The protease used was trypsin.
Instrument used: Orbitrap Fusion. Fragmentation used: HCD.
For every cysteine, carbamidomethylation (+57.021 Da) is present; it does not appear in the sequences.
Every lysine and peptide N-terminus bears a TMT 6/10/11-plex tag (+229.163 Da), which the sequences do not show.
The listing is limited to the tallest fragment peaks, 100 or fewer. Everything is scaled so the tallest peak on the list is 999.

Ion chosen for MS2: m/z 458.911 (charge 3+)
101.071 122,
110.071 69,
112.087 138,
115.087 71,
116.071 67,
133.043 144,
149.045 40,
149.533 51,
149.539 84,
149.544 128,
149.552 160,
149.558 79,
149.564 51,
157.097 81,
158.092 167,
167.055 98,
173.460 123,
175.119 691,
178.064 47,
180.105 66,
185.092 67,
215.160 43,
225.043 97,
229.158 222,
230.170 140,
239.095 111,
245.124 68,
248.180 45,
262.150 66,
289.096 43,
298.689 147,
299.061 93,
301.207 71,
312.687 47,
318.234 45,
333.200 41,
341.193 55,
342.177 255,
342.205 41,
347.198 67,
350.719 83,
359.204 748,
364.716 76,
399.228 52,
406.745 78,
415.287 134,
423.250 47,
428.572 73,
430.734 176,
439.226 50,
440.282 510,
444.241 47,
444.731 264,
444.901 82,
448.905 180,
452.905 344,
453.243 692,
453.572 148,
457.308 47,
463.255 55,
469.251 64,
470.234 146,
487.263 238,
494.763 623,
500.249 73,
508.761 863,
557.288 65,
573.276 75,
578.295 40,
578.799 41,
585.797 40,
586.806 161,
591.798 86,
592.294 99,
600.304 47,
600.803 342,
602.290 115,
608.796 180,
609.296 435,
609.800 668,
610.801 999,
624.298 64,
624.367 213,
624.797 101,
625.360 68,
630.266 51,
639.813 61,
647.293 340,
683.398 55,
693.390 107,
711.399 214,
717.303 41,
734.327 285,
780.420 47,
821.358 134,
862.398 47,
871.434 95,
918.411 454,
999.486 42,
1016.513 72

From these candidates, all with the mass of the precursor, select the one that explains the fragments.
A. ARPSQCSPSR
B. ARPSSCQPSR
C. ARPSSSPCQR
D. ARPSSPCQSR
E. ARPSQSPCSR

The answer is B. Count the b and y ions that match: 14 for A, 18 for B, 10 for C, 12 for D and 10 for E.

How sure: highly likely, 90%
Explained peaks:
175.12 → y1
262.15 → y2
359.20 → y3
180.11 → y3++
487.26 → y4
647.29 → y5
734.33 → y6
821.36 → y7
918.41 → y8
301.21 → b1
457.31 → b2
229.16 → b2++
364.72 → b5++
444.73 → b6++
1016.51 → b7
508.76 → b7++
557.29 → b8++
600.80 → b9++
158.09 → y1-NH3
245.12 → y2-NH3
341.19 → y3-H2O
342.18 → y3-NH3
469.25 → y4-H2O
470.23 → y4-NH3
630.27 → y5-NH3
717.30 → y6-NH3
440.28 → b2-NH3
624.37 → b4-NH3
312.69 → b4-NH3++
711.40 → b5-NH3
871.43 → b6-NH3
999.49 → b7-NH3
500.25 → b7-NH3++
591.80 → b9-H2O++
592.29 → b9-NH3++
452.91 → precursor-H2O+++
157.10 → int(PS-CO)
185.09 → int(PS)
289.10 → int(CQ)
101.07 → imm(Q)
112.09 → imm(R-NH3)
133.04 → imm(C(cam))
230.17 → intact tag